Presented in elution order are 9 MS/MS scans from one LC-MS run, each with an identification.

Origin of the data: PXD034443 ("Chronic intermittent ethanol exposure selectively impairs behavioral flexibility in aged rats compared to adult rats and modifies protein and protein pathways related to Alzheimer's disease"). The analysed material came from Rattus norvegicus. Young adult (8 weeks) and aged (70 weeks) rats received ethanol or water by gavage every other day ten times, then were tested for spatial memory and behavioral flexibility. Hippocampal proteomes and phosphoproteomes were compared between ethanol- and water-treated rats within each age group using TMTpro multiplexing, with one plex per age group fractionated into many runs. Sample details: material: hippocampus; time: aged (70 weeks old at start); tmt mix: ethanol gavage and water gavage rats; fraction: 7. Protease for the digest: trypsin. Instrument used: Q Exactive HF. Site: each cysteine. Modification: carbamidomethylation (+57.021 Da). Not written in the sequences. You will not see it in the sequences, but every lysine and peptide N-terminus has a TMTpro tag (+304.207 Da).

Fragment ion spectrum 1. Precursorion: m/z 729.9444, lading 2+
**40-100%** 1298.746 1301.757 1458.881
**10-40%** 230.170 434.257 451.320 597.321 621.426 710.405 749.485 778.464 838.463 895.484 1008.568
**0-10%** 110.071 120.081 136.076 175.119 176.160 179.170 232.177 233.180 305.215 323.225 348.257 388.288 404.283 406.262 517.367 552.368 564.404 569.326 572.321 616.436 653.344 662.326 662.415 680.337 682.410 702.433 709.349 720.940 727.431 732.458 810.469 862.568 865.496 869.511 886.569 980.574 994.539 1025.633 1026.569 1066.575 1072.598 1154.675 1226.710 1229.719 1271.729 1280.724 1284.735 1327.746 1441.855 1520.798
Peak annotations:
* 451.320 = y1 +K
* 564.404 = y2 +L
* 621.426 = y3 +G
* 749.485 = y4 +Q
* 862.568 = y5 +I
* 1025.633 = y6 +Y
* 434.257 = b1 +E
* 597.321 = b2 +Y
* 710.405 = b3 +I
* 838.463 = b4 +Q
* 895.484 = b5 +G
* 1008.568 = b6 +L
* 732.458 = y4-NH3
* 406.262 = a1
* 569.326 = a2
* 682.410 = a3
* 810.469 = a4
* 980.574 = a6
* 720.940 = prec-H2O(2+)
* 1458.881 = prec
* 136.076 = imm Y
* 305.215 = cleaved tag
ID: EYIQGLK [very high]

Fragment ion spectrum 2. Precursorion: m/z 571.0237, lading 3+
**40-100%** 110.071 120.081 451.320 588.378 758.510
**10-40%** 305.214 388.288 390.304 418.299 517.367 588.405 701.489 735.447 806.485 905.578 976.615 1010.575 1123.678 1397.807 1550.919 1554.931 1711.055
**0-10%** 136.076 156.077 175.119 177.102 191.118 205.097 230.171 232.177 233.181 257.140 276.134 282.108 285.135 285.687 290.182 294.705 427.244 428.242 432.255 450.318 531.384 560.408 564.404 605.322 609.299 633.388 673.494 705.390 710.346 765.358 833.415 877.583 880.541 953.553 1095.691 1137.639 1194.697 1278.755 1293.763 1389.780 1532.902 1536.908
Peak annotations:
* 451.320 = y1 +K
* 588.378 = y2 +H
* 735.447 = y3 +F
* 806.485 = y4 +A
* 953.553 = y5 +F
* 1010.575 = y6 +G
* 1194.697 = y8 +AL
* 1293.763 = y9 +V
* 418.299 = b1 +I
* 517.367 = b2 +V
* 588.405 = b3 +A
* 701.489 = b4 +L
* 758.510 = b5 +G
* 905.578 = b6 +F
* 976.615 = b7 +A
* 1123.678 = b8 +F
* 390.304 = a1
* 560.408 = a3
* 673.494 = a4
* 877.583 = a6
* 1095.691 = a8
* 1711.055 = prec
* 177.102 = int. GF-CO
* 205.097 = int. GF
* 257.140 = int. FH-CO
* 276.134 = int. GFA
* 285.135 = int. FH
* 110.071 = imm H
* 120.081 = imm F
* 305.214 = cleaved tag
ID: IVALGFAFHK [very high]

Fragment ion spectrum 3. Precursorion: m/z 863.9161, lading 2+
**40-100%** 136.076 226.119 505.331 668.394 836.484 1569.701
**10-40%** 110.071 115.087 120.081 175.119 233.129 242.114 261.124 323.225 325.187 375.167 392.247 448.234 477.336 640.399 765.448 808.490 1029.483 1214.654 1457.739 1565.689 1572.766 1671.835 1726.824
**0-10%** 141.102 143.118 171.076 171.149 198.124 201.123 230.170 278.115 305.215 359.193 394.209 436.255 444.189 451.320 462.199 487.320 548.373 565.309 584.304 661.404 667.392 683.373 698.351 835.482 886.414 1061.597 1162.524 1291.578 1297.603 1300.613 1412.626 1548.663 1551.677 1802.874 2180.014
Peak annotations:
* 175.119 = y1 +R
* 565.309 = y4 +YQV
* 1029.483 = y8
* 1291.578 = y10 +FD
* 436.255 = b1 +M
* 698.351 = b3 +FD
* 886.414 = b5 +MG
* 1162.524 = b7 +FE
* 1726.824 = prec
* 120.081 = imm F
* 136.076 = imm Y
* 305.215 = cleaved tag
ID: MFDMGFEYQVR [high]

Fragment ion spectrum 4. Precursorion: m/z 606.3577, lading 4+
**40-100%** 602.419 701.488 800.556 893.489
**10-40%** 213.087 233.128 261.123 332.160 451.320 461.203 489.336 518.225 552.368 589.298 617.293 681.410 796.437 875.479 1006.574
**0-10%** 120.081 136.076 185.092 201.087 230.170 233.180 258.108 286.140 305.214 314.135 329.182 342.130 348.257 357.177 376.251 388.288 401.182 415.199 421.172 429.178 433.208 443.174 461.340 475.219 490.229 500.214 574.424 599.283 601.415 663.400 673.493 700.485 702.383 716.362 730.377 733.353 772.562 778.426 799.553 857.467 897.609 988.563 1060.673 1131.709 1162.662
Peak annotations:
* 451.320 = y1 +K
* 552.368 = y2 +T
* 681.410 = y3 +E
* 796.437 = y4 +D
* 893.489 = y5 +P
* 1006.574 = y6 +I
* 1162.662 = y8 +GV
* 376.251 = b1 +A
* 489.336 = b2 +L
* 602.419 = b3 +I
* 701.488 = b4 +V
* 800.556 = b5 +V
* 897.609 = b6 +P
* 1060.673 = b7 +Y
* 1131.709 = b8 +A
* 663.400 = y3-H2O
* 778.426 = y4-H2O
* 875.479 = y5-H2O
* 988.563 = y6-H2O
* 348.257 = a1
* 461.340 = a2
* 574.424 = a3
* 673.493 = a4
* 772.562 = a5
* 185.092 = int. PD-CO
* 201.087 = int. AE
* 213.087 = int. PD
* 233.128 = int. PY-CO
* 258.108 = int. AEG
* 261.123 = int. PY
* 286.140 = int. EGV
* 332.160 = int. PYA
* 342.130 = int. PDE
* 357.177 = int. AEGV
* 421.172 = int. YAEG
* 443.174 = int. PDET
* 461.203 = int. PYAE
* 518.225 = int. PYAEG
* 617.293 = int. PYAEGV
* 136.076 = imm Y
* 305.214 = cleaved tag
ID: ALIVVPYAEGVIPDETK [very high]

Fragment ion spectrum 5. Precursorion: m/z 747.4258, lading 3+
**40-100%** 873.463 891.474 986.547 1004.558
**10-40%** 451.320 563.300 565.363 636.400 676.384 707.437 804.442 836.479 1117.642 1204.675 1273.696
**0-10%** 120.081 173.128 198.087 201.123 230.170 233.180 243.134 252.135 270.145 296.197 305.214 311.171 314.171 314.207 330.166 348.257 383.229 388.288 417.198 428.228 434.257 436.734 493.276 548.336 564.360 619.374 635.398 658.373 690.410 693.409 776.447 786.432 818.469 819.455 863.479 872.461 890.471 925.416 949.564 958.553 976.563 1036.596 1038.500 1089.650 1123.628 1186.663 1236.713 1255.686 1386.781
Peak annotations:
* 451.320 = y1 +K
* 565.363 = y2 +N
* 636.400 = y3 +A
* 707.437 = y4 +A
* 836.479 = y5 +E
* 949.564 = y6 +L
* 1036.596 = y7 +S
* 1123.628 = y8 +S
* 1236.713 = y9 +I
* 434.257 = b1 +E
* 563.300 = b2 +E
* 676.384 = b3 +L
* 804.442 = b4 +Q
* 891.474 = b5 +S
* 1004.558 = b6 +L
* 1117.642 = b7 +I
* 1204.675 = b8 +S
* 548.336 = y2-NH3
* 619.374 = y3-NH3
* 690.410 = y4-NH3
* 818.469 = y5-H2O
* 819.455 = y5-NH3
* 658.373 = b3-H2O
* 786.432 = b4-H2O
* 873.463 = b5-H2O
* 986.547 = b6-H2O
* 1186.663 = b8-H2O
* 1273.696 = b9-H2O
* 1386.781 = b10-H2O
* 776.447 = a4
* 863.479 = a5
* 976.563 = a6
* 1089.650 = a7
* 173.128 = int. SL-CO
* 201.123 = int. SL
* 243.134 = int. EL
* 296.197 = int. SLI-H2O
* 314.171 = int. LEA
* 314.207 = int. SLI
* 330.166 = int. SLE
* 417.198 = int. SSLE
* 305.214 = cleaved tag
ID: EELQSLISSLEAANK [very high]

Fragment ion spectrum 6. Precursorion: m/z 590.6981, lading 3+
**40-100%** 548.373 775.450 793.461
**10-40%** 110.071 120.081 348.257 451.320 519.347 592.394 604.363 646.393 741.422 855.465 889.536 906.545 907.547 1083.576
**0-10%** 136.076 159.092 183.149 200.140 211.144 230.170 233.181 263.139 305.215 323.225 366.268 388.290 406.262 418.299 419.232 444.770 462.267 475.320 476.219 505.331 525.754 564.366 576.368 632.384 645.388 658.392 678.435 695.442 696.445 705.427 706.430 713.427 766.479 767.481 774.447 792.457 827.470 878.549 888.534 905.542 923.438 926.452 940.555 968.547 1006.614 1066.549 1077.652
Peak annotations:
* 451.320 = y1 +K
* 548.373 = y2 +P
* 695.442 = y3 +F
* 766.479 = y4 +A
* 406.262 = b1 +T
* 519.347 = b2 +L
* 705.427 = b3 +W
* 792.457 = b4 +S
* 905.542 = b5 +L
* 774.447 = b4-H2O
* 120.081 = imm F
* 159.092 = imm W
* 305.215 = cleaved tag
ID: TLWSLVAFPK [very high]

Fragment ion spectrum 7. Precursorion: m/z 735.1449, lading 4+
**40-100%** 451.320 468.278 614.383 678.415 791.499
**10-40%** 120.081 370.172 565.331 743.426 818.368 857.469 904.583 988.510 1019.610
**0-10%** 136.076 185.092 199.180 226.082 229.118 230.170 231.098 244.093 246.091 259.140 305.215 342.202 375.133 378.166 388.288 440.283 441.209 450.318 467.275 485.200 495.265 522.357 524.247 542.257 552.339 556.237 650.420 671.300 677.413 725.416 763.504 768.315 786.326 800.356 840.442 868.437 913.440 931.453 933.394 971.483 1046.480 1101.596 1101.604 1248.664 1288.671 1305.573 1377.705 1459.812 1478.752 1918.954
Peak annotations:
* 451.320 = y1 +K
* 614.383 = y2 +Y
* 743.426 = y3 +E
* 857.469 = y4 +N
* 988.510 = y5 +M
* 1101.596 = y6 +I
* 1248.664 = y7 +F
* 1377.705 = y8 +E
* 1478.752 = y9 +T
* 1918.954 = y14
* 468.278 = b1 +Y
* 565.331 = b2 +P
* 678.415 = b3 +L
* 791.499 = b4 +I
* 904.583 = b5 +I
* 1019.610 = b6 +D
* 1459.812 = b11
* 725.416 = y3-H2O
* 840.442 = y4-NH3
* 971.483 = y5-NH3
* 440.283 = a1
* 650.420 = a3
* 763.504 = a4
* 185.092 = int. PS
* 226.082 = int. NE-H2O
* 229.118 = int. ID
* 231.098 = int. TE
* 244.093 = int. NE
* 246.091 = int. MN
* 342.202 = int. IID
* 370.172 = int. PSGQ
* 375.133 = int. MNE
* 378.166 = int. TEF
* 441.209 = int. PSGQA
* 542.257 = int. PSGQAT
* 552.339 = int. PLIID
* 120.081 = imm F
* 136.076 = imm Y
* 305.215 = cleaved tag
ID: YPLIIDPSGQATEFIMNEYK [very high]

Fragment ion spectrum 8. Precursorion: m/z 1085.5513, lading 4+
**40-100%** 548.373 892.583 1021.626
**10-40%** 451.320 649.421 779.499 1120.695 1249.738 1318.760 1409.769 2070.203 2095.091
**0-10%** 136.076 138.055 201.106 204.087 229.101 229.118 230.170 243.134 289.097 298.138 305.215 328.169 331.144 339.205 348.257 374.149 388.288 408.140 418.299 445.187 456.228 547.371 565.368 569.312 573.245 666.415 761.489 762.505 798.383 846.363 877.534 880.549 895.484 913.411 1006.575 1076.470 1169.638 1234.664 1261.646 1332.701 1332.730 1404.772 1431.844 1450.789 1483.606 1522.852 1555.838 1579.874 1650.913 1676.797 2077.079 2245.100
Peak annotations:
* 451.320 = y1 +K
* 548.373 = y2 +P
* 649.421 = y3 +T
* 762.505 = y4 +L
* 877.534 = y5 +D
* 1006.575 = y6 +E
* 1169.638 = y7 +Y
* 1332.701 = y8 +Y
* 1676.797 = y11 +NDD
* 2245.100 = y16
* 418.299 = b1 +L
* 565.368 = b2 +F
* 666.415 = b3 +T
* 779.499 = b4 +L
* 892.583 = b5 +I
* 1021.626 = b6 +E
* 1120.695 = b7 +V
* 1249.738 = b8 +E
* 1409.769 = b9 +C
* 1522.852 = b10 +L
* 1579.874 = b11 +G
* 1650.913 = b12 +A
* 2095.091 = b16
* 761.489 = b4-H2O
* 2077.079 = b16-H2O
* 201.106 = int. PM-CO
* 229.101 = int. PM
* 229.118 = int. EV
* 243.134 = int. IE
* 289.097 = int. GAC
* 328.169 = int. PMV
* 331.144 = int. CLG
* 374.149 = int. CVN
* 408.140 = int. YED
* 445.187 = int. ACVN
* 456.228 = int. PMVQ
* 569.312 = int. PMVQI
* 136.076 = imm Y
* 305.215 = cleaved tag
ID: LFTLIEVECLGACVNAPMVQINDDYYEDLTPK [very high]

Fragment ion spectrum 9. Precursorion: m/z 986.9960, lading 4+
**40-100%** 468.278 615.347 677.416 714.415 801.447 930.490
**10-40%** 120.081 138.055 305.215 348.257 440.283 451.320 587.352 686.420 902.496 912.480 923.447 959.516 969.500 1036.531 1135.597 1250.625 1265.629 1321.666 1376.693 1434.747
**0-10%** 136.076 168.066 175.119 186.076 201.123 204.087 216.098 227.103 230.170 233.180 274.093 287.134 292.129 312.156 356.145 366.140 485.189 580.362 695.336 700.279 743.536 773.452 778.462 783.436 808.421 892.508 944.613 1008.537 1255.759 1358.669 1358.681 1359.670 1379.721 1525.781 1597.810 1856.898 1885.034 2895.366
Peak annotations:
* 451.320 = y1 +K
* 580.362 = y2 +E
* 677.416 = y3 +P
* 778.462 = y4 +T
* 892.508 = y5 +N
* 1376.693 = y9
* 695.336 = b3 +NEM(+15.99)
* 808.421 = b4 +L
* 923.447 = b5 +D
* 1036.531 = b6 +I
* 1135.597 = b7 +V
* 1250.625 = b8 +D
* 1321.666 = b9 +A
* 1434.747 = b10 +I
* 1597.810 = b11 +Y
* 1856.898 = b13 +QM
* 1358.681 = y9-H2O
* 1359.670 = y9-NH3
* 1008.537 = a6
* 356.145 = int. PEE
* 485.189 = int. PEEE
* 700.279 = int. PEEENT
* 136.076 = imm Y
* 305.215 = cleaved tag
ID: NEM(+15.99)LDIVDAIYQMVGNTVELPEEENTPEK [very high]